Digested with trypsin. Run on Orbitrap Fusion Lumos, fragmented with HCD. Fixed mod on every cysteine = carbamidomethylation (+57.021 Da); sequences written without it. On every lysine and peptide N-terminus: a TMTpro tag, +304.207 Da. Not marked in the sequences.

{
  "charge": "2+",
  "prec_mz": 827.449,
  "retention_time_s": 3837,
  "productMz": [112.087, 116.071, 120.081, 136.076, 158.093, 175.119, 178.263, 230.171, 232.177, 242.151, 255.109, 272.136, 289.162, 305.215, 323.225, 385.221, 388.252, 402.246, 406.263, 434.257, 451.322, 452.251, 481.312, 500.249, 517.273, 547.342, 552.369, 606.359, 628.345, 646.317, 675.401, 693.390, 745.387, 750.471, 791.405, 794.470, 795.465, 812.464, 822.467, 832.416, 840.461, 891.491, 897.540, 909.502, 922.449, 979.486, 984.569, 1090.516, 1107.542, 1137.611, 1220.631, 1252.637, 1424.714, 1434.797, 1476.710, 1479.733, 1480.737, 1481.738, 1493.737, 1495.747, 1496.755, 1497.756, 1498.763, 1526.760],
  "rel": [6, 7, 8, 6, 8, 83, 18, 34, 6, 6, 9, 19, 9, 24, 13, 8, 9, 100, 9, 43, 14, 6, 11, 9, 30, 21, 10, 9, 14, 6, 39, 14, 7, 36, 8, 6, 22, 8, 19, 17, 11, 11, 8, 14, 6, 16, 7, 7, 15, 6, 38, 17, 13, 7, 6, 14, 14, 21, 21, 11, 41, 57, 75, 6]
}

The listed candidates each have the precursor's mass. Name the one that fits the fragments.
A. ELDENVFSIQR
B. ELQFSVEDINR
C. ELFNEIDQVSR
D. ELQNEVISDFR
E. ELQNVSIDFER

B, ELQFSVEDINR. b and y ions matched to peaks: 6 for A, 17 for B, 5 for C, 7 for D and 7 for E.

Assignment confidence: 0.90
Peak assignments:
y1: 175.119
y2: 289.162
y3: 402.246
y4: 517.273
y5: 646.317
y6: 745.387
y7: 832.416
y8: 979.486
y9: 1107.542
y10: 1220.631
b1: 434.257
b2: 547.342
b3: 675.401
b4: 822.467
b5: 909.502
b7: 1137.611
b8: 1252.637
y1-NH3: 158.093
y2-NH3: 272.136
y3-NH3: 385.221
y4-NH3: 500.249
y9-NH3: 1090.516
b5-H2O: 891.491
a1: 406.263
a4: 794.470
internal-LQ: 242.151
immonium R-NH3: 112.087
immonium F: 120.081
tag ion: 305.215